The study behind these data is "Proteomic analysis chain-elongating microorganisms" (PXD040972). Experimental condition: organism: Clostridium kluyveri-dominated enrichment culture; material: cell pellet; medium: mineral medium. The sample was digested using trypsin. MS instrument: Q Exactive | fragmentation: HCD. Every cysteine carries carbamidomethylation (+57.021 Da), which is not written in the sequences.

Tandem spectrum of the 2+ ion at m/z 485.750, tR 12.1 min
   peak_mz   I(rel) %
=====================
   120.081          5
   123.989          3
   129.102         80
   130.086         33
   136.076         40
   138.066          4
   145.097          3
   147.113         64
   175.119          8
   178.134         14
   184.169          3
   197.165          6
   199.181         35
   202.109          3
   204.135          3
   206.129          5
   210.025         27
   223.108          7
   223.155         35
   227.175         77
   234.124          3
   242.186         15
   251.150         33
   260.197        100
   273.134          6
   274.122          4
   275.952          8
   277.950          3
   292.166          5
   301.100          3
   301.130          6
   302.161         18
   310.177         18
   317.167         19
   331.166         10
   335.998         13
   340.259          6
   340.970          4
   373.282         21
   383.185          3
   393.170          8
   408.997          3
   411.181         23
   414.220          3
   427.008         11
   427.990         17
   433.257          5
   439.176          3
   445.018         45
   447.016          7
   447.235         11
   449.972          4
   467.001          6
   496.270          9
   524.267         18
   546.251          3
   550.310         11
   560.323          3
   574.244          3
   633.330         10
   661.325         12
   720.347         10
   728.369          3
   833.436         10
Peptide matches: {"HLCLHYK": "99%"}
Modified residues: only the fixed ones; Chemical formula: C44H67N13O10S; Calculated mass: 969.4855 Da; Backbone bonds with an ion: 6 of 6; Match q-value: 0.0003; Residues whose order the peaks leave open: none
Fragment ions:
m/z 129.102: y1-H2O
m/z 130.086: y1-NH3
m/z 136.076: imm Y
m/z 147.113: y1
m/z 223.155: a2
m/z 251.150: b2
m/z 292.166: y2-H2O
m/z 310.177: y2
m/z 331.166: b5++
m/z 383.185: a3
m/z 393.170: b3-H2O
m/z 411.181: b3
m/z 447.235: y3
m/z 496.270: a4
m/z 524.267: b4
m/z 560.323: y4
m/z 574.244: internal-CLHY
m/z 633.330: a5
m/z 661.325: b5
m/z 720.347: y5
m/z 833.436: y6